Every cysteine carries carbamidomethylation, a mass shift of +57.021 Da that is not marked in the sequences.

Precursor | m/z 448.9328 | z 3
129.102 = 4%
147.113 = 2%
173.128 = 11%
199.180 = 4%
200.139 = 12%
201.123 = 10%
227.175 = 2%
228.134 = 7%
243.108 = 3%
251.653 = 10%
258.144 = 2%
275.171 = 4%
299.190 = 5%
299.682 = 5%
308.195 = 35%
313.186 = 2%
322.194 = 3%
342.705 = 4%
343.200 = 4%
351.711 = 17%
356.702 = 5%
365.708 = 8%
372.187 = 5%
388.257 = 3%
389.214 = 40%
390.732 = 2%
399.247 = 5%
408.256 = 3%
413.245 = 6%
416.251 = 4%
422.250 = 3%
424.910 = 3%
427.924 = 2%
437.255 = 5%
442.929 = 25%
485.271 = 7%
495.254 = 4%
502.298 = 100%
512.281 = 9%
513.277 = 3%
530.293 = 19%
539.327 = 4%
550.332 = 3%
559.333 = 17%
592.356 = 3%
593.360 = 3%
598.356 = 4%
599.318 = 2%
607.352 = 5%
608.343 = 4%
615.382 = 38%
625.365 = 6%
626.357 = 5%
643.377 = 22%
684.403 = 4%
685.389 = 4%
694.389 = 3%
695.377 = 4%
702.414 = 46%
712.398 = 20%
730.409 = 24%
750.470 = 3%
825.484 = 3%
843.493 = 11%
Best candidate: NLKSSLSLINQK
Confidence: near certain, 99%
Other contenders: none
Chemical formula: C58H105N17O19
Theoretical neutral mass: 1343.7773 Da
Backbone bonds with an ion: 8 of 11
Interpreted peaks:
y1-H2O: 129.10
y1: 147.11
SL-CO internal: 173.13
LI-CO internal: 199.18
a2: 200.14
SL internal: 201.12
LI internal: 227.18
b2: 228.13
NQ internal: 243.11
y4²⁺: 251.65
y2-NH3: 258.14
y2: 275.17
y5-NH3²⁺: 299.68
y5²⁺: 308.20
b6-H2O²⁺: 313.19
b6²⁺: 322.19
y6-H2O²⁺: 342.71
y6-NH3²⁺: 343.20
y6²⁺: 351.71
b7-H2O²⁺: 356.70
b7²⁺: 365.71
y3-NH3: 372.19
y3: 389.21
y7-H2O²⁺: 399.25
y7²⁺: 408.26
b8-H2O²⁺: 413.25
LKSS internal: 416.25
b8²⁺: 422.25
p-H2O³⁺: 442.93
y4-NH3: 485.27
y4: 502.30
b5-H2O: 512.28
b5: 530.29
y10-H2O²⁺: 550.33
y10²⁺: 559.33
y5-NH3: 598.36
y5: 615.38
b6-H2O: 625.37
b6: 643.38
y6-H2O: 684.40
y6-NH3: 685.39
y6: 702.41
b7-H2O: 712.40
b7: 730.41
b8-H2O: 825.48
b8: 843.49

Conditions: Sample conditions: run type: standard. Fragmentation type: HCD. Sample: chemically synthesised peptides.